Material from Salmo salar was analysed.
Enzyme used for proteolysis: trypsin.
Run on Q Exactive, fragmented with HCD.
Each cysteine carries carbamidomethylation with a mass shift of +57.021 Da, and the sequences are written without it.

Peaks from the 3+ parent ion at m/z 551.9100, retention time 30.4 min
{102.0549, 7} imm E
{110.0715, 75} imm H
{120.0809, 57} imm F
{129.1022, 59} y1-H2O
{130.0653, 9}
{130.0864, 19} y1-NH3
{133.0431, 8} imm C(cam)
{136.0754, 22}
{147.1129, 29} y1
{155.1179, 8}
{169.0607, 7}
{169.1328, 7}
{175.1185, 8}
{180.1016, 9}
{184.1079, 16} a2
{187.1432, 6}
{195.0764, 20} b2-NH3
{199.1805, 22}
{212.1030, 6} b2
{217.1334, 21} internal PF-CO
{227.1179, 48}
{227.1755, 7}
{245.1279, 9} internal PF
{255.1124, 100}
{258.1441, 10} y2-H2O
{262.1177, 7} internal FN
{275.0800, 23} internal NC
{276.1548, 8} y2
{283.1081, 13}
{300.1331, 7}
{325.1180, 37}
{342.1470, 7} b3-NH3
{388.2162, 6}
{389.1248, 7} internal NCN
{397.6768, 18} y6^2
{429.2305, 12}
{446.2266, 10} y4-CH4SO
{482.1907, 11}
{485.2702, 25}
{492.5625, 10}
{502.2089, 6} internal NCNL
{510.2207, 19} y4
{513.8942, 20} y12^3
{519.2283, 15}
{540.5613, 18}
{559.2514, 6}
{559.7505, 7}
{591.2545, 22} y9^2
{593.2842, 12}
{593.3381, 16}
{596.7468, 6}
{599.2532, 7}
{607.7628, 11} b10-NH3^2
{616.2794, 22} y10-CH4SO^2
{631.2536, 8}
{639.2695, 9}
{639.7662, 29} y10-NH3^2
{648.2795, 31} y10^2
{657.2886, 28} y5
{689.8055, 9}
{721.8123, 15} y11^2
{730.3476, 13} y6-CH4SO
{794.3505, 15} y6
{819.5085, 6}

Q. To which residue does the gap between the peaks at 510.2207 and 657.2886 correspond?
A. Spacing 147.0679 -> phenylalanine (F), residue mass 147.0684.

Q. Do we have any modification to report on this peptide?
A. Yes, namely oxidation on M11.

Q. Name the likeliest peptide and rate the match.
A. NPFNCNLHFSM(ox)EK [very strong]